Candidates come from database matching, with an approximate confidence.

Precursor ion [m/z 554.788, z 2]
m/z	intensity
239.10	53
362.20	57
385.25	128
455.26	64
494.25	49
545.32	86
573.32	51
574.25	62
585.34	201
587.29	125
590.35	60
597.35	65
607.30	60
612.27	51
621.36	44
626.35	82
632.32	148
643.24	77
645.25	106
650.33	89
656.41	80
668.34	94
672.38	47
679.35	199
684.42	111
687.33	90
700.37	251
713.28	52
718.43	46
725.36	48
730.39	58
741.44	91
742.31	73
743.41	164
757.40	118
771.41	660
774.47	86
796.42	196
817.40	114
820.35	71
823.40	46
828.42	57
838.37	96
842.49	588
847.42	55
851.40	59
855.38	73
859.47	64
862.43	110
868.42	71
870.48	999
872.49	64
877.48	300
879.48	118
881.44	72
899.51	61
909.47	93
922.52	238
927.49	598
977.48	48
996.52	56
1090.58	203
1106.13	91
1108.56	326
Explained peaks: 239.10 (y2); 585.34 (PRFIA internal); 587.29 (b5); 672.38 (a6); 684.42 (PRFIAV internal); 700.37 (b6); 743.41 (a7); 771.41 (b7); 842.49 (a8); 870.48 (b8); 899.51 (a9); 922.52 (y8); 927.49 (b9); 1108.56 (precursor)
Interpretation: GEPRFIAVGY (prob. 0.99)
Backbone bonds with an ion: 6 of 9; From protein: HLA class I histocompatibility antigen, A alpha chain (HLA-A, P04439)

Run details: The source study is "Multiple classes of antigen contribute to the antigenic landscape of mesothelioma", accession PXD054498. The specimen is from Homo sapiens. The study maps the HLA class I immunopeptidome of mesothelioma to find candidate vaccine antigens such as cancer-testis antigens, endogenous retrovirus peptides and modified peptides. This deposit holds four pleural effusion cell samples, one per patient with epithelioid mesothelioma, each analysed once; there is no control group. Pleural effusion cells lysed; HLA class I complexes immunoprecipitated with W6/32 on Protein A resin, eluted with 10% acetic acid, filtered through a 5 kDa cutoff; Evosep One Whisper 20 SPD, timsTOF Pro 2 DDA with iRT peptides. Recorded for this sample: material: pleural effusion cells; clinical group: epithelioid malignant pleural mesothelioma; extract: HLA class I peptides (W6/32 immunoprecipitation). No protease was used to prepare these peptides. For these measurements the instrument was Bruker Daltonics timsTOF series.